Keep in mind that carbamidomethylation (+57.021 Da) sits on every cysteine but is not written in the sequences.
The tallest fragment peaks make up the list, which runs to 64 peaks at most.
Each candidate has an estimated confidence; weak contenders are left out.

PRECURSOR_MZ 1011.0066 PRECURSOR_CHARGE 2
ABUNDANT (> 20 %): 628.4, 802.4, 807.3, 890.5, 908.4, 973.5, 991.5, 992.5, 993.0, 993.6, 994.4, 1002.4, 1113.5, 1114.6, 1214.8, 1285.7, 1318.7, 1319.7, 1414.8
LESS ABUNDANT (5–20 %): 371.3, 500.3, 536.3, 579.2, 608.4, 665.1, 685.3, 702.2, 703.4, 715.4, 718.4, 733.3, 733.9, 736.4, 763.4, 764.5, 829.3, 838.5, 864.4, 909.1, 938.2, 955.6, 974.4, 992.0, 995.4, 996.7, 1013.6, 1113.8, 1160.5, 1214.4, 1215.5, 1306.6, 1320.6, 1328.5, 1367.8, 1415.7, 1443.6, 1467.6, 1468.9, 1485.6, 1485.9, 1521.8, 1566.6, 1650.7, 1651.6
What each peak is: 371.3 is y3 +PVR | 500.3 is y4 +E | 628.4 is y5 +Q | 715.4 is y6 +S | 802.4 is y7 +S | 1113.5 is y10 +TPL | 1214.8 is y11 +T | 1285.7 is y12 +A | 1414.8 is y13 +E | 1485.9 is y14 +A | 536.3 is b5 | 736.4 is b7 +AE | 807.3 is b8 +A | 908.4 is b9 +T | 1306.6 is b13 | 1521.8 is b15 +SQ | 1650.7 is b16 +E | 1468.9 is y14-NH3 | 718.4 is b7-H2O | 890.5 is b9-H2O | 991.5 is b10-H2O | 1002.4 is parent-H2O++ | 1415.7 is y13 M+1 | 1651.6 is b16 M+1
Likeliest peptide: AYSTLAEATTPLSSQEPVR
Probability correct: 0.99
Modified residues: none
Calculated mass: 2020.0113 Da
Mass error: -6.3 ppm
Matched intensity: 46%
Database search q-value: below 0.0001
Source protein: Nucleoporin Nup133/Nup155-like C-terminal domain-containing protein (AB1Y20_014887, A0AB34JWT0)
Residues: 377-395

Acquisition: Taxonomy: Prymnesium parvum. Recorded for this sample: strain: 12B1; material: lyophilized cell pellet; extract: tryptic peptides (urea/SDS lysate). enzyme=trypsin. Fragmentation was carried out by CID, with Orbitrap Fusion as the instrument. Fragment m/z values are accurate only to about 0.5.